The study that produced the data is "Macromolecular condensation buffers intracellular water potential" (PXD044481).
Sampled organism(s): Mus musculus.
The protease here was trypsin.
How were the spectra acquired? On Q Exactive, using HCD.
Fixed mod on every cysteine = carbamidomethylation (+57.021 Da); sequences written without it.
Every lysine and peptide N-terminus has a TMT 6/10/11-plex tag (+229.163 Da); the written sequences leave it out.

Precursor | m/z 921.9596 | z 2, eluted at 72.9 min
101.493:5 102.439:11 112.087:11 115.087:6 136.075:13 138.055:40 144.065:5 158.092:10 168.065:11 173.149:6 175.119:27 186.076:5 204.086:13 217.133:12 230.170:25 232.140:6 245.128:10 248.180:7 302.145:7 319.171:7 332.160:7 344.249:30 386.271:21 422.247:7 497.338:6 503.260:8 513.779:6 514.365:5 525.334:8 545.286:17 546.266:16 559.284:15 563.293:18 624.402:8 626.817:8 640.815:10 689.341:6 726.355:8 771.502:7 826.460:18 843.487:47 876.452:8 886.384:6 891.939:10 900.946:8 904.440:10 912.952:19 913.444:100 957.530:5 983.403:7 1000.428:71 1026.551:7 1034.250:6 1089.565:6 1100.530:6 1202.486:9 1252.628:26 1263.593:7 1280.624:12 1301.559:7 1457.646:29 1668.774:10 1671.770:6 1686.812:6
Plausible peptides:
1. RGVVSDNCYPFSGR: almost certain, 99%
Formula: C76[13C]4H124N23[15N]O24S; Theoretical neutral mass: 1841.9046 Da; Error: +0.0 ppm; Matched intensity: 71%; Bond coverage: 11 of 13; Protein match: Tubulointerstitial nephritis antigen-like (Tinagl1, Q99JR5); Location: 284-297; Species: Mus musculus; Observed mass: 1841.905 Da
Marked peaks: immonium R-NH3 = 112.087; immonium Y = 136.075; y1-NH3 = 158.092; y1 = 175.119; internal PF-CO = 217.133; whole tag = 230.170; y2 = 232.140; internal PF = 245.128; y3-NH3 = 302.145; y3 = 319.171; internal PFS = 332.160; b1 = 386.271; a3 = 514.365; b3-NH3 = 525.334; y5-H2O = 545.286; y5-NH3 = 546.266; b8²⁺ = 559.284; y5 = 563.293; b4-NH3 = 624.402; b9²⁺ = 640.815; b10²⁺ = 689.341; y6 = 726.355; b6-NH3 = 826.460; b6 = 843.487; y7 = 886.384; prec-H2O²⁺ = 912.952; prec-NH3²⁺ = 913.444; b7 = 957.530; y8-NH3 = 983.403; y8 = 1000.428; b8-NH3 = 1100.530; y10 = 1202.486; a9 = 1252.628; b9-NH3 = 1263.593; b9 = 1280.624; y11 = 1301.559; y13 = 1457.646